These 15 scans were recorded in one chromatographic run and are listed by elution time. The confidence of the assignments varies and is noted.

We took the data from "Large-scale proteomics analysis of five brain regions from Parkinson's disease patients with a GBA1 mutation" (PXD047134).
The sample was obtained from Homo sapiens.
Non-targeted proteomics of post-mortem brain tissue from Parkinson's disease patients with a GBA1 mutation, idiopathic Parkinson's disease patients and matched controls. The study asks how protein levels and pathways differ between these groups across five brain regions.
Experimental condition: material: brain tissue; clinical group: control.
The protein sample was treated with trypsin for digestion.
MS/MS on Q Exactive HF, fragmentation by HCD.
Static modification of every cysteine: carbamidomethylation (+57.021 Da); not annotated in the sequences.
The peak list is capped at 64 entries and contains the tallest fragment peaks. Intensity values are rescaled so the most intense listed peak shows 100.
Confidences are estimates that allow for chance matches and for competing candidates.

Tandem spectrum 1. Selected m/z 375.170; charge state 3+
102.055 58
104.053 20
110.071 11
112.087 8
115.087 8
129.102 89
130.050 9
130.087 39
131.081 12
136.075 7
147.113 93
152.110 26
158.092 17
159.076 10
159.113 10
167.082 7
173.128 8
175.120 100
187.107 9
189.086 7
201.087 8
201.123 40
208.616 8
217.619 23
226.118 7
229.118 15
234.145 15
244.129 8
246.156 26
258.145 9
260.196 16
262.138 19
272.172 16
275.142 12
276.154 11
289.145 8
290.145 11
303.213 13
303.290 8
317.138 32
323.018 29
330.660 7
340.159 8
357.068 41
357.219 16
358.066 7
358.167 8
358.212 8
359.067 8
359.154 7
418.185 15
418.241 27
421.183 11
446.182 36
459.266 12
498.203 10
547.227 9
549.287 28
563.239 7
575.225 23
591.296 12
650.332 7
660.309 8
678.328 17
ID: RCEEMDRK
Reliability: very high
Mods: only the fixed ones; Chemical formula: C42H74N16O16S2; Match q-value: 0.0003; Protein: V-type proton ATPase 116 kDa subunit a 1 (ATP6V0A1, Q93050); Location: 57-64; Residues whose order the peaks leave open: R1-C2
Interpreted peaks: 102.055 Imm-E, 104.053 Imm-M, 112.087 Imm-R-NH3, 129.102 y1-H2O, 130.087 y1-NH3, 147.113 y1, 152.110 y2++, 275.142 y4++, 289.145 a2, 303.213 y2, 317.138 b2, 330.660 y5-H2O++, 418.185 a3, 418.241 y3, 446.182 b3, 547.227 a4, 549.287 y4, 575.225 b4, 660.309 y5-H2O, 678.328 y5

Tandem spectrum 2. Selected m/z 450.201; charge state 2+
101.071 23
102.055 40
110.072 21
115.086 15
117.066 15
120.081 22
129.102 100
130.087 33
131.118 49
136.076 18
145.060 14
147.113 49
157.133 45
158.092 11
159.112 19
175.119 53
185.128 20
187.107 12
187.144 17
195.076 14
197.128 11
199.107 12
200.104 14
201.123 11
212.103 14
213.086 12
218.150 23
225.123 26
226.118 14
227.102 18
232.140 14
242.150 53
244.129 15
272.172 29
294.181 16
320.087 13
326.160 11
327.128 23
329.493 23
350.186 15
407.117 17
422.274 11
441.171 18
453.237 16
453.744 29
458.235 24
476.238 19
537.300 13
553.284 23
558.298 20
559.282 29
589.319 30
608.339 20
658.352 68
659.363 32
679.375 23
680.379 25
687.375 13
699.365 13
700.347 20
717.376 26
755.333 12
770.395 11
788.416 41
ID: GSSDFCVK
Reliability: high
Mods: only the fixed ones; Chemical formula: C37H58N10O14S; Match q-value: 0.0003; Protein: Adenosylhomocysteinase 3 (AHCYL2, Q96HN2); Location: 182-189; Residues whose order the peaks leave open: G1-S2, S3-D4, F5-V7
Interpreted peaks: 117.066 a2, 120.081 Imm-F, 129.102 y1-H2O, 130.087 y1-NH3, 145.060 b2, 147.113 y1, 553.284 y4, 755.333 y6

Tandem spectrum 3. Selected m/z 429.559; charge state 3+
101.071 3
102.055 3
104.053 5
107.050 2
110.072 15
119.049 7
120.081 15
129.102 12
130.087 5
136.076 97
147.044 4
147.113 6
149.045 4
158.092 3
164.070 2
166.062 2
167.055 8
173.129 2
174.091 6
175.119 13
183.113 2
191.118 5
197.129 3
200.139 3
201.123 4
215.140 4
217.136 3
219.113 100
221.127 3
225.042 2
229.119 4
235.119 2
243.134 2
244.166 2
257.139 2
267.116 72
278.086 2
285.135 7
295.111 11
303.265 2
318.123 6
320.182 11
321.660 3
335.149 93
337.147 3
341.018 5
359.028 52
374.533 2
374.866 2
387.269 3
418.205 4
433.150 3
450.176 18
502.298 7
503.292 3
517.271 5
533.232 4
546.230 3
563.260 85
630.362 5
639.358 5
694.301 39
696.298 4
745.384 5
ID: FHFTHTIQQK
Reliability: low
Interpreted peaks: 101.071 Imm-Q, 110.072 Imm-H, 120.081 Imm-F, 129.102 y1-H2O, 130.087 y1-NH3, 147.113 y1, 257.139 a2, 285.135 b2

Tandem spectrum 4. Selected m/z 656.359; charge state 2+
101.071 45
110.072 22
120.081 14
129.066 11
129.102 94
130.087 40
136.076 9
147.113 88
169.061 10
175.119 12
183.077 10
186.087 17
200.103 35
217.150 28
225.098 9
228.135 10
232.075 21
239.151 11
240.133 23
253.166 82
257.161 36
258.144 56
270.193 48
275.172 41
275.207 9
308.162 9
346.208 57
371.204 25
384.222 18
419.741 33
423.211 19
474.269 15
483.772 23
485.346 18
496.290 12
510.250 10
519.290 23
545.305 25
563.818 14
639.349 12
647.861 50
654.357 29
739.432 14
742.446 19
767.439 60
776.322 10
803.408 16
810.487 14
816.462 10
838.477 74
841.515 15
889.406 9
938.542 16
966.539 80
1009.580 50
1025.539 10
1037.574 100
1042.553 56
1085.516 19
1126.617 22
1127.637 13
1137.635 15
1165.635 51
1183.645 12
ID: GQGPMVQEPLKK
Reliability: high
Mods: none; Chemical formula: C57H98N16O17S; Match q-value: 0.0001; Protein: Microtubule-associated protein 6 (MAP6, Q96JE9); Location: 473-484; Residues whose order the peaks leave open: G1-Q2, G3-M5, Q7-E8, P9-L10
Interpreted peaks: 101.071 Imm-Q, 129.102 y1-H2O, 130.087 y1-NH3, 147.113 y1, 169.061 b2-NH3, 186.087 b2, 225.098 b3-H2O, 275.207 y2, 485.346 y4, 563.818 y10++, 742.446 y6, 841.515 y7
Likely co-fragmented peptide: LRPESALAQAQK/2 at m/z 656.37, with 270.193 b2, 275.172 y2, 346.208 y3, 474.269 y4, 496.290 b4, 545.305 y5, 654.357 b6, 767.439 b7, 816.462 y8, 838.477 b8, 966.539 b9, 1037.574 b10, 1042.553 y10, 1165.635 b11

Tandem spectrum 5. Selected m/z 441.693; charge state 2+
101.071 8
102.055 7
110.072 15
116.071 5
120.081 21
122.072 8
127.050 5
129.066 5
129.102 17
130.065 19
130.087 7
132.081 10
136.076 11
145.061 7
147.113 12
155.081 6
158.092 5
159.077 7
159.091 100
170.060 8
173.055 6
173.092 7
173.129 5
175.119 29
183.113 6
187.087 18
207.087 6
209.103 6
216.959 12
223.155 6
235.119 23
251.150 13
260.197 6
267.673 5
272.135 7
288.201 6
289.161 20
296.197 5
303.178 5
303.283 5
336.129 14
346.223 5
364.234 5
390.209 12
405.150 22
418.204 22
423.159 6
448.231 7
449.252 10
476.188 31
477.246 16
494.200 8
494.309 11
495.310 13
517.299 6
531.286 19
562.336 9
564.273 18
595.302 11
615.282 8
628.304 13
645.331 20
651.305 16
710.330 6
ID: DGDFCIR
Reliability: high
Mods: only the fixed ones; Chemical formula: C36H55N11O13S; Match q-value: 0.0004; Protein: Calpain-2 catalytic subunit (CAPN2, P17655); Location: 494-500; Residues whose order the peaks leave open: D1-G2
Interpreted peaks: 120.081 Imm-F, 145.061 a2, 158.092 y1-NH3, 173.055 b2, 175.119 y1, 288.201 y2, 448.231 y3, 595.302 y4, 710.330 y5

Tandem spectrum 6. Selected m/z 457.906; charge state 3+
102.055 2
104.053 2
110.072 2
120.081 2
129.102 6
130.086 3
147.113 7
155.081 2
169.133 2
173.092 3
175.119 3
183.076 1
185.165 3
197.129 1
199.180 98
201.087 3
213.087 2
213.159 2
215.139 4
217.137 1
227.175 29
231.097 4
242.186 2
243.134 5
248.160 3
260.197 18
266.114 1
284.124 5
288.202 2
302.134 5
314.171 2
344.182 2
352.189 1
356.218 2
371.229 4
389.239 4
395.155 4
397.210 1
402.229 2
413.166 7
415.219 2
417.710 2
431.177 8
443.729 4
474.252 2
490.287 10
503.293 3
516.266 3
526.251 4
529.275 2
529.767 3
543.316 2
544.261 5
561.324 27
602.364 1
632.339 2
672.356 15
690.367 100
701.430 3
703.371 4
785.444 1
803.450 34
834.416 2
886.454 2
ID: IISGDPSGHFSVR
Reliability: high
Mods: none; Chemical formula: C60H94N18O19; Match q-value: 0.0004; Protein: Cadherin-4 (CDH4, P55283); Location: 432-444; Residues whose order the peaks leave open: S3-G4, P6-V12
Interpreted peaks: 110.072 Imm-H, 120.081 Imm-F, 175.119 y1, 199.180 a2, 227.175 b2, 314.171 y5-H2O++, 371.229 b4, 443.729 y8++, 886.454 y8
Likely co-fragmented peptide: LLEATELK/2 at m/z 458.77, with 147.113 y1, 260.197 y2, 356.218 b3, 389.239 y3, 490.287 y4, 561.324 y5, 690.367 y6, 803.450 y7

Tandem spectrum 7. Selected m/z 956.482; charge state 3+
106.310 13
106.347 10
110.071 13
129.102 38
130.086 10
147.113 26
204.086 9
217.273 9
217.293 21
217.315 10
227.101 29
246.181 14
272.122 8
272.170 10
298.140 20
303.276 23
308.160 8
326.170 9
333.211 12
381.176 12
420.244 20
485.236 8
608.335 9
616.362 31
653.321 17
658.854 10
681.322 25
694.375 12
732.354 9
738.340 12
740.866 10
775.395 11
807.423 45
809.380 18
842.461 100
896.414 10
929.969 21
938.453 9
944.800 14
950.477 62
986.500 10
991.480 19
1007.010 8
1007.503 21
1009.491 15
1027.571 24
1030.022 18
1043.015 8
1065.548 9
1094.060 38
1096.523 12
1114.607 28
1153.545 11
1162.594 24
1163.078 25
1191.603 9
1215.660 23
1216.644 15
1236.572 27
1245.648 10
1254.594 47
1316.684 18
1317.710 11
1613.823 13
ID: ETLEAHGASISGTPEATTSGKPEPVSSVK
Reliability: very high
Mods: none; Chemical formula: C121H199N33O47; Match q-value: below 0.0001; Protein: G protein-regulated inducer of neurite outgrowth 1 (GPRIN1, Q7Z2K8); Location: 108-136; Residues whose order the peaks leave open: E1-A5, P14-E15, G20-K21, P22-E23, P24-V25
Interpreted peaks: 110.071 Imm-H, 129.102 y1-H2O, 130.086 y1-NH3, 147.113 y1, 227.101 PE internal, 246.181 y2, 298.140 PEA internal, 326.170 b3-H2O, 333.211 y3, 420.244 y4, 608.335 y12++, 616.362 y6, 653.321 a6, 658.854 y13++, 681.322 b6, 694.375 y14++, 738.340 b7, 807.423 y16++, 809.380 b8, 842.461 y8, 896.414 b9, 929.969 y19++, 950.477 p-H2O+++, 986.500 y20++, 991.480 b10-H2O, 1009.491 b10, 1027.571 y10, 1030.022 y21++, 1065.548 y22++, 1094.060 y23++, 1096.523 b11, 1114.607 y11, 1153.545 b12, 1162.594 y24++, 1215.660 y12, 1236.572 b13-H2O, 1254.594 b13, 1316.684 y13, 1613.823 y16

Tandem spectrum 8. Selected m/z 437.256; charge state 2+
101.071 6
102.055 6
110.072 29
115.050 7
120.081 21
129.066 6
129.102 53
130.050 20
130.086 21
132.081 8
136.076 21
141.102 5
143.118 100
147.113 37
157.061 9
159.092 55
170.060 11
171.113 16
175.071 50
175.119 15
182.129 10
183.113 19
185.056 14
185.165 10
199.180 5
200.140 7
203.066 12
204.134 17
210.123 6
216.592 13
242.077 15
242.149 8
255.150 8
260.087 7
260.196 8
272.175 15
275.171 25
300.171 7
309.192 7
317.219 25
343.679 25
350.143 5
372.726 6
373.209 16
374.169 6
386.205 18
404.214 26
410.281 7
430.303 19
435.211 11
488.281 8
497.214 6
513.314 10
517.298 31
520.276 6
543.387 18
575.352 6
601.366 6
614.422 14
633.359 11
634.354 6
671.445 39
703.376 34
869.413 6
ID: DSGALLGLK
Reliability: very high
Mods: none; Chemical formula: C38H68N10O13; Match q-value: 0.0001; Protein: Regulating synaptic membrane exocytosis protein 1 (RIMS1, Q86UR5); Location: 611-619; Residues whose order the peaks leave open: D1-S2
Interpreted peaks: 129.102 y1-H2O, 130.086 y1-NH3, 147.113 y1, 175.071 a2, 185.056 b2-H2O, 203.066 b2, 242.077 b3-H2O, 242.149 GAL internal, 260.087 b3, 260.196 y2, 317.219 y3, 430.303 y4, 543.387 y5, 614.422 y6, 671.445 y7

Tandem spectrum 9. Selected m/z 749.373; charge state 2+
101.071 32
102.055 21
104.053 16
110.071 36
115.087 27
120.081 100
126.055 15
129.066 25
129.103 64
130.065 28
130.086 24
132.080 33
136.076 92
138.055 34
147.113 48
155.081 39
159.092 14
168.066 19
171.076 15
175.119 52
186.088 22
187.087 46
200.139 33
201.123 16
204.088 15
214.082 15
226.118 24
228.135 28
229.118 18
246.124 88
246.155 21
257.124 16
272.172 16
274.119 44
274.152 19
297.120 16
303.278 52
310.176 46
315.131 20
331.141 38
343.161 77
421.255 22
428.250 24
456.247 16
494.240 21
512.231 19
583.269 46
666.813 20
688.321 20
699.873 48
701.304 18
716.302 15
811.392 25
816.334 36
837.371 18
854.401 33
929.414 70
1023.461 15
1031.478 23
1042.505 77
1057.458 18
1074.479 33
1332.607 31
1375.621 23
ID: LDNILLDAEGHCK
Reliability: very high
Mods: only the fixed ones; Chemical formula: C63H104N18O22S; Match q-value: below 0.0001; Protein: Protein kinase C epsilon type (PRKCE, Q02156); Location: 535-547; Residues whose order the peaks leave open: L1-D2, A8-C12
Interpreted peaks: 102.055 Imm-E, 110.071 Imm-H, 129.103 y1-H2O, 130.086 y1-NH3, 147.113 y1, 201.123 a2, 229.118 b2, 343.161 b3, 428.250 a4, 456.247 b4, 701.304 y6, 816.334 y7, 929.414 y8, 1042.505 y9

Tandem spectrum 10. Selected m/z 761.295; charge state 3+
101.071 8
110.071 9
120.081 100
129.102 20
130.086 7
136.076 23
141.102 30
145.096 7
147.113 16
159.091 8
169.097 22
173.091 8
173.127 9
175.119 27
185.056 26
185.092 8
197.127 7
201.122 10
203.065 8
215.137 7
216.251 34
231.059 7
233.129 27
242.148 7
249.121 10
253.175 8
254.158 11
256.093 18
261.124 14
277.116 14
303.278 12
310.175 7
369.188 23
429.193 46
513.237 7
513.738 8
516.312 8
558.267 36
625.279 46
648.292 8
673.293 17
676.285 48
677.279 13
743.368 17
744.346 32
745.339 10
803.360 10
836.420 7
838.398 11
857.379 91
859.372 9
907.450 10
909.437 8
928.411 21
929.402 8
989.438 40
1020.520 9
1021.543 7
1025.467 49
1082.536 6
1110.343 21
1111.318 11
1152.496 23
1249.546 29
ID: FEEEDDDDDFPAPSDGYYR
Reliability: high
Mods: none; Chemical formula: C99H128N22O41; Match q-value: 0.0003; Protein: Synaptic vesicle glycoprotein 2A (SV2A, Q7L0J3); Location: 49-67; Residues whose order the peaks leave open: F1-E2, E3-D9, P13-S14, G16-Y18
Interpreted peaks: 120.081 Imm-F, 136.076 Imm-Y, 175.119 y1, 249.121 a2, 277.116 b2, 429.193 y7++, 513.237 y9++, 513.738 y9++ 13C, 558.267 y4, 673.293 y5, 857.379 y7, 928.411 y8, 1025.467 y9, 1110.343 b9

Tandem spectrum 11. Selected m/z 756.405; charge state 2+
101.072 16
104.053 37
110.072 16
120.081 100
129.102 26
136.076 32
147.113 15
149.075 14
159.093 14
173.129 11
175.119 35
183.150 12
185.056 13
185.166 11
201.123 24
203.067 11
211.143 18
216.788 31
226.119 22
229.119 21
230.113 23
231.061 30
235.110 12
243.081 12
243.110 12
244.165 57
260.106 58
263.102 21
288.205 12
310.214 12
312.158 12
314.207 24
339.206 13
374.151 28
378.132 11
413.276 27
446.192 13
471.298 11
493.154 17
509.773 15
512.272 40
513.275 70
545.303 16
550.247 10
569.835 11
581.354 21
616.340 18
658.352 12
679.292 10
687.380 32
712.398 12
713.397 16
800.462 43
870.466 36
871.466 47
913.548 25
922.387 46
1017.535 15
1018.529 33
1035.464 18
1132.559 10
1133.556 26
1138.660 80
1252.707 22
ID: MQNPQILAALQER
Reliability: very high
Mods: none; Chemical formula: C64H110N20O20S; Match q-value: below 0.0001; Protein: Nucleosome assembly protein 1-like 1 (NAP1L1, P55209); Location: 43-55; Residues whose order the peaks leave open: M1-Q2, P4-Q5, L10-E12
Interpreted peaks: 101.072 Imm-Q, 104.053 Imm-M, 175.119 y1, 243.081 b2-NH3, 260.106 b2, 339.206 PQI internal, 374.151 b3, 545.303 y4, 569.835 y10++, 616.340 y5, 687.380 y6, 800.462 y7, 913.548 y8, 1138.660 y10, 1252.707 y11

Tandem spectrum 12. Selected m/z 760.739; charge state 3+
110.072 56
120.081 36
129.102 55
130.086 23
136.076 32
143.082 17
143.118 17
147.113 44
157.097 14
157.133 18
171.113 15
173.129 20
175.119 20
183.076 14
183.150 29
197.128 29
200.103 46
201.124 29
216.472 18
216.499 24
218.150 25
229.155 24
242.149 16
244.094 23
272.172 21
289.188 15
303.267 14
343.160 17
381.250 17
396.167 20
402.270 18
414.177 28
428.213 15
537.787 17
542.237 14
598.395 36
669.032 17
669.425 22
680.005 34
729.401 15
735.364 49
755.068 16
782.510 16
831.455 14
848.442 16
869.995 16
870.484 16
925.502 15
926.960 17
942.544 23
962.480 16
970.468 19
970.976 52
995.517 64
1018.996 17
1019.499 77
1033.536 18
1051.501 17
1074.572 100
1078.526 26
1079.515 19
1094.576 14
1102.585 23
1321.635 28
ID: EFHQAGKPIGLCCIAPVLAAK
Reliability: very high
Mods: only the fixed ones; Chemical formula: C102H166N28O27S2; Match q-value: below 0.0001; Protein: Glutamine amidotransferase-like class 1 domain-containing protein 3, mitochondrial (GATD3, P0DPI2); Location: 165-185; Residues whose order the peaks leave open: E1-H3, A5-L11, P16-V17
Interpreted peaks: 110.072 Imm-H, 120.081 Imm-F, 129.102 y1-H2O, 130.086 y1-NH3, 147.113 y1, 201.124 y2-NH3, 218.150 y2, 289.188 y3, 381.250 PIGL internal, 396.167 b3-H2O, 402.270 y4, 414.177 b3, 542.237 b4, 598.395 y6, 669.425 y7, 755.068 p-NH3+++, 782.510 y8, 869.995 y17++, 942.544 y9, 1102.585 y10, 1321.635 b12-NH3
Likely co-fragmented peptide: ALNEVFIGESLSSR/2 at m/z 761.40, with 175.119 y1, 428.213 b4, 735.364 y7, 848.442 y8, 995.517 y9

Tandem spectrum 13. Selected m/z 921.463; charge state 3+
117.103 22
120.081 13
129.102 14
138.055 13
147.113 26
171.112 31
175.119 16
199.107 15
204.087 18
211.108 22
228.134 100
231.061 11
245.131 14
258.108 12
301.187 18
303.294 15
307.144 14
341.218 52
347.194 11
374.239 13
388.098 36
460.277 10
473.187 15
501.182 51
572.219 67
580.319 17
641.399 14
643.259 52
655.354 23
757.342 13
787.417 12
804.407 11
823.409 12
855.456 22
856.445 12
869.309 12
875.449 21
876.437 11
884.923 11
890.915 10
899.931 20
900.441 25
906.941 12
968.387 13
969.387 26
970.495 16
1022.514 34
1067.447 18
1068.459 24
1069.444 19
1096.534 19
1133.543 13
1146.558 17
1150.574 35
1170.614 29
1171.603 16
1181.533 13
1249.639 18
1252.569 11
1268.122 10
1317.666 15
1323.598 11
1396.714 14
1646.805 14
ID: VQLMVTDSELSNQFSIDTVGSHGAVK
Reliability: high
Mods: none; Chemical formula: C118H192N32O42S; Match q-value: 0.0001; Protein: Intermembrane lipid transfer protein VPS13A (VPS13A, Q96RL7); Location: 2259-2284; Residues whose order the peaks leave open: V1-Q2, M4-V5, T6-L10, S11-Q13, S15-I16, T18-V19, G20-H22, G23-V25
Interpreted peaks: 120.081 Imm-F, 129.102 y1-H2O, 147.113 y1, 211.108 b2-NH3, 228.134 b2, 341.218 b3, 374.239 y4, 580.319 y6-H2O, 655.354 y7, 855.456 y9, 970.495 y10, 1096.534 y21++, 1170.614 y12, 1268.122 y24++, 1317.666 y13, 1646.805 y16

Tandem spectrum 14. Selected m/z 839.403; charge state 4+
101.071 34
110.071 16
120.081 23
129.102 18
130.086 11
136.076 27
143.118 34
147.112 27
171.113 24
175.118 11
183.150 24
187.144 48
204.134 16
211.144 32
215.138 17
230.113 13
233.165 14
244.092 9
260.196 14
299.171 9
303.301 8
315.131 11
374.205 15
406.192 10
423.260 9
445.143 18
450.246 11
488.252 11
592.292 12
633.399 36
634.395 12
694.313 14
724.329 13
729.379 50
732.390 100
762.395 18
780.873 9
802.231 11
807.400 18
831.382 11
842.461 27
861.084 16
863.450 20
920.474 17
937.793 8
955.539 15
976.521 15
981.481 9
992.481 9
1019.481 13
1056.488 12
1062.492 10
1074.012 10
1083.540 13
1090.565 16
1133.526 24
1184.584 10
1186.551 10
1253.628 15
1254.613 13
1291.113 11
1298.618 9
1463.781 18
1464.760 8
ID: VAQDMTQPLSHYYINASHNTYLIEDQFR
Reliability: high
Mods: none; Chemical formula: C149H220N40O47S; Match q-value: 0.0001; Protein: Inactive phospholipase C-like protein 1 (PLCL1, Q15111); Location: 396-423; Residues whose order the peaks leave open: V1-A2, D4-Q7, P8-H11, Y13-H18, E24-D25, Q26-F27
Interpreted peaks: 101.071 Imm-Q, 110.071 Imm-H, 120.081 Imm-F, 136.076 Imm-Y, 143.118 a2, 171.113 b2, 175.118 y1, 299.171 b3, 315.131 AQD internal, 450.246 y3, 694.313 y5, 724.329 b19+++, 807.400 y6, 861.084 y21+++, 920.474 y7, 992.481 y16++, 1019.481 y25+++, 1074.012 y17++, 1083.540 y8, 1133.526 y18-H2O++, 1184.584 y9, 1291.113 y21++, 1298.618 y10

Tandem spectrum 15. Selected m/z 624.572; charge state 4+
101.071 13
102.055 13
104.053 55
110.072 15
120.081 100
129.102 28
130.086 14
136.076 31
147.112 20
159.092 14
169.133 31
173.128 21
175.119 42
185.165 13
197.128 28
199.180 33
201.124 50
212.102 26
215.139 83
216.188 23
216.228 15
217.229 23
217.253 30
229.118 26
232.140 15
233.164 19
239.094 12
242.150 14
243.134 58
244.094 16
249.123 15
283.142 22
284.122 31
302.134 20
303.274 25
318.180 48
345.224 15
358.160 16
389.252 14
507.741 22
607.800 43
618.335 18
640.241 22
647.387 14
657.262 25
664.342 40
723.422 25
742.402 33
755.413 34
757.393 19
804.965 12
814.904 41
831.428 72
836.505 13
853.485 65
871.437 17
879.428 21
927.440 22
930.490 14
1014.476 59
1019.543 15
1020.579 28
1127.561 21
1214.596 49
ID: KKPGMPNVSNDLSQKLYATM(ox)EK
Reliability: high
Mods: oxidation on M20; Chemical formula: C107H179N29O35S2; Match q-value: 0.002; Protein: Histone acetyltransferase p300 (EP300, Q09472); Location: 1569-1590; Residues whose order the peaks leave open: P3-D11, Q14-K15, L16-T19, M20-E21
Interpreted peaks: 101.071 Imm-Q, 102.055 Imm-E, 104.053 Imm-M, 129.102 b2++, 130.086 y1-NH3, 136.076 Imm-Y, 147.112 y1, 212.102 y3++, 607.800 y10++, 664.342 y11++, 871.437 y7, 1127.561 y9, 1214.596 y10